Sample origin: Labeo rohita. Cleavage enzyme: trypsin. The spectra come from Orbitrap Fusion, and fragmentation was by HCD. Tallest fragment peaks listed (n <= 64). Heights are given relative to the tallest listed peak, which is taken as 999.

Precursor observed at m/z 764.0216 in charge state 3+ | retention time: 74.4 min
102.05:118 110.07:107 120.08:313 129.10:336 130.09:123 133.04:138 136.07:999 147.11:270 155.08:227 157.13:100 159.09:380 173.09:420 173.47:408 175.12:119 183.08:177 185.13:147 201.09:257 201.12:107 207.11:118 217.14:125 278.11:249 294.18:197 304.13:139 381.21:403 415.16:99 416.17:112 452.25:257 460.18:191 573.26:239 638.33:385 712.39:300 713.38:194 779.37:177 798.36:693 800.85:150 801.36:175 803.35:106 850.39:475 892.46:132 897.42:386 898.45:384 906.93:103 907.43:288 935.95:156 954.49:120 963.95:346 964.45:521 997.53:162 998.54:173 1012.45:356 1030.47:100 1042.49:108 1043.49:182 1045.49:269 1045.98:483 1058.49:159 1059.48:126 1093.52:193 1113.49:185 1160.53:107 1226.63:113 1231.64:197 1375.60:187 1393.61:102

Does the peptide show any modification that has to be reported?
Yes. Modification(s): carbamidomethylation on C14.

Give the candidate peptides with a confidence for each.
EAYNLVRDDTTDVC[Carbamidomethyl]WASFK
Match probability: 99%

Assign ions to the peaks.
136.07 immonium Y; 798.36 y6; 964.45 y16++ M+1; 850.39 y14++; 173.09 a2; 381.21 y3; 897.42 y7; 638.33 y5; 159.09 immonium W; 1012.45 y8; 963.95 y16++; 129.10 y1-H2O; 120.08 immonium F; 147.11 y1; 201.09 b2; 452.25 y4; 278.11 internal YN; 573.26 b5-H2O; 294.18 y2; 460.18 b4-H2O; 1375.60 b12-H2O; 1113.49 y9; 183.08 b2-H2O; 1058.49 b9-H2O; 800.85 y13++; 133.04 immonium C(cam); 1059.48 b9-NH3; 130.09 y1-NH3; 102.05 a1; 906.93 y15++; 1393.61 b12

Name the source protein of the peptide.
Coactosin-like protein (ROHU_022040, A0A498N767), residues 12 to 30.

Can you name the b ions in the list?
b2 and b12.